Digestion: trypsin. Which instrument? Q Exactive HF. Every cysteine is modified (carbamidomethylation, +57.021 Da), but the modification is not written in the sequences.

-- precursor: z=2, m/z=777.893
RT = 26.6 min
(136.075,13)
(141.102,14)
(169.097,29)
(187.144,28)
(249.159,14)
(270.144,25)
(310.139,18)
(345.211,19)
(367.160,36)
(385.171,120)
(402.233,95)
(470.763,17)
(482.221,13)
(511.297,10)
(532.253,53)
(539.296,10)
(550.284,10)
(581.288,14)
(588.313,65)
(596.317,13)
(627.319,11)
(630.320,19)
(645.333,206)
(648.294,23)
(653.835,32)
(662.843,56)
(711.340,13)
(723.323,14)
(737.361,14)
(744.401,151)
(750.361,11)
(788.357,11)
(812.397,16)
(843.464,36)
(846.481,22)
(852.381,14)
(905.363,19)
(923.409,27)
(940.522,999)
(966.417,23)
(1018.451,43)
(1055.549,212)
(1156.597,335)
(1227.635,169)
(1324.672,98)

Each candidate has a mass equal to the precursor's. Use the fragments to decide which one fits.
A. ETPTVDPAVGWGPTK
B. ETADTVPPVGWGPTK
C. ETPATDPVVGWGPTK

Candidate C.

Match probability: 99%
Identified fragments:
141.10,int(PA-CO)
169.10,int(PA)
270.14,int(TPA)
310.14,b3-H2O
345.21,y3
385.17,int(PATD)
402.23,y4
470.76,y9 2+
482.22,b5-H2O
539.30,int(PVVGW)
581.29,int(PATDPV)
588.31,y5
596.32,int(PVVGWG)
627.32,y6-H2O
645.33,y6
653.84,y13-H2O 2+
662.84,y13 2+
744.40,y7
843.46,y8
940.52,y9
1055.55,y10
1156.60,y11
1227.64,y12
1324.67,y13